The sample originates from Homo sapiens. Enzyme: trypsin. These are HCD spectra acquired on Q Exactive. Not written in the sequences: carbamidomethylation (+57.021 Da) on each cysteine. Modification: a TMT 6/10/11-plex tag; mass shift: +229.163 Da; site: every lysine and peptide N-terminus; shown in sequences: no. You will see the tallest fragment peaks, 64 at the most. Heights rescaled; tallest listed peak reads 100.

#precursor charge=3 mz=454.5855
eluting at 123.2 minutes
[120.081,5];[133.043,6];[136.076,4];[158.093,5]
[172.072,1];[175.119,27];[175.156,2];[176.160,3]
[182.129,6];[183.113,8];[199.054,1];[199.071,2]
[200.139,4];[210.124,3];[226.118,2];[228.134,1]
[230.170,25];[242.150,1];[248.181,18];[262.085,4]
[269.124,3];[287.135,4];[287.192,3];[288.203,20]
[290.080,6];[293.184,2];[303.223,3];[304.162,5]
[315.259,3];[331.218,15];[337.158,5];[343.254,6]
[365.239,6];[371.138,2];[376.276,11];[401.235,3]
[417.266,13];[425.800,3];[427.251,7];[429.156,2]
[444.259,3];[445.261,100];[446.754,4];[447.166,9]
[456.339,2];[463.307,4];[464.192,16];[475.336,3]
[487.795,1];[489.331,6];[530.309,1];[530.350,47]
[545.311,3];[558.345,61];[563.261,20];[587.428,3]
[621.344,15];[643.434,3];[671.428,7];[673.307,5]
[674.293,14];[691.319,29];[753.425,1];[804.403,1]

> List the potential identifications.
  TNLLQVCER (99%)

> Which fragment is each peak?
  133.04 imm. C(cam)
  158.09 y1-NH3
  175.12 y1
  200.14 int. NL-CO
  228.13 int. NL
  230.17 intact tag
  242.15 int. LQ
  262.09 int. CE-CO
  287.14 y2-NH3
  290.08 int. CE
  303.22 a1
  304.16 y2
  331.22 b1
  337.16 y5-H2O++
  417.27 a2
  427.25 b2-H2O
  445.26 b2
  447.17 y3-NH3
  464.19 y3
  530.35 a3
  558.35 b3
  563.26 y4
  643.43 a4
  671.43 b4
  673.31 y5-H2O
  674.29 y5-NH3
  691.32 y5
  804.40 y6